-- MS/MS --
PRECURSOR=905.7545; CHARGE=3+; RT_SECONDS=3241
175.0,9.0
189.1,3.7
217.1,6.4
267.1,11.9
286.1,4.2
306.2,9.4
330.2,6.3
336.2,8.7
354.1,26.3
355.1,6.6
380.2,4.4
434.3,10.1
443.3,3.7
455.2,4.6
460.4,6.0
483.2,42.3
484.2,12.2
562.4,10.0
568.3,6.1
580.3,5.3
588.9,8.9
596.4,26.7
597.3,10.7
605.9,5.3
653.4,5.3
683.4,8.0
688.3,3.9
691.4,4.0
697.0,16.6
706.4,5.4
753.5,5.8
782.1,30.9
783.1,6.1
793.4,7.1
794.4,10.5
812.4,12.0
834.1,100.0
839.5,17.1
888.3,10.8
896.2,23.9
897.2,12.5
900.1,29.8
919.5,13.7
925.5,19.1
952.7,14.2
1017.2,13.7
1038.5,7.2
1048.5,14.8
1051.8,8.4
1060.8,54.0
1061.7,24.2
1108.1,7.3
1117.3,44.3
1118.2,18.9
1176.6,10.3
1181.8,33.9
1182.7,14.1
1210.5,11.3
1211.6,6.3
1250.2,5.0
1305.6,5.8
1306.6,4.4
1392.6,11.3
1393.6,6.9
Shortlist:
* SEHEISEIIDGLSEQENNEKQMR (confident, 99%)
Mods: none | Monoisotopic mass: 2714.2454 Da | Mass error: -1.4 ppm | Explained intensity: 81% | Bond coverage: 19 of 22 | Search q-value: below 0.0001 | Protein: Nuclear receptor corepressor 1 (Ncor1, Q60974) | Location: 376-398 | Measured neutral mass: 2714.242 Da
Identified fragments:
| m/z | ion |
|---|---|
| 175.0 | y1 |
| 189.1 | a2 |
| 217.1 | b2 |
| 306.2 | y2 |
| 336.2 | b3-H2O |
| 354.1 | b3 |
| 355.1 | b3 iso1 |
| 434.3 | y3 |
| 455.2 | a4 |
| 460.4 | y7++ |
| 483.2 | b4 |
| 484.2 | b4 iso1 |
| 562.4 | y4 |
| 588.9 | y9++ |
| 596.4 | b5 |
| 597.3 | b5 iso1 |
| 605.9 | b11++ |
| 683.4 | b6 |
| 691.4 | y5 |
| 697.0 | y11++ or b13-H2O++ |
| 753.5 | y12++ |
| 782.1 | y13++ |
| 794.4 | b7-H2O |
| 812.4 | b7 |
| 834.1 | y21+++ or b15++ |
| 839.5 | y14++ |
| 896.2 | y15++ |
| 900.1 | precursor-H2O+++ |
| 919.5 | y7 |
| 925.5 | b8 |
| 952.7 | y16++ |
| 1017.2 | y17++ |
| 1038.5 | b9 |
| 1048.5 | y8 |
| 1060.8 | y18++ |
| 1108.1 | y19-H2O++ |
| 1117.3 | y19++ |
| 1176.6 | y9 |
| 1181.8 | y20++ |
| 1210.5 | b11 |
| 1211.6 | b11 iso1 |
| 1250.2 | y21++ |
| 1392.6 | y11 |
| 1393.6 | y11 iso1 |

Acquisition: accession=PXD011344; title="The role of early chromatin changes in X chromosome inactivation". The sample analysed here came from Mus musculus. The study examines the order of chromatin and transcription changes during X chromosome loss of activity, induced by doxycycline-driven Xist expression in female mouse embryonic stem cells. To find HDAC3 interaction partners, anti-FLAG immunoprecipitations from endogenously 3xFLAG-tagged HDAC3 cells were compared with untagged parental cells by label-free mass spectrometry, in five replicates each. Protease used: trypsin. Fragmentation: HCD; instrument: Orbitrap Fusion. Fragment tolerance: 0.5 m/z.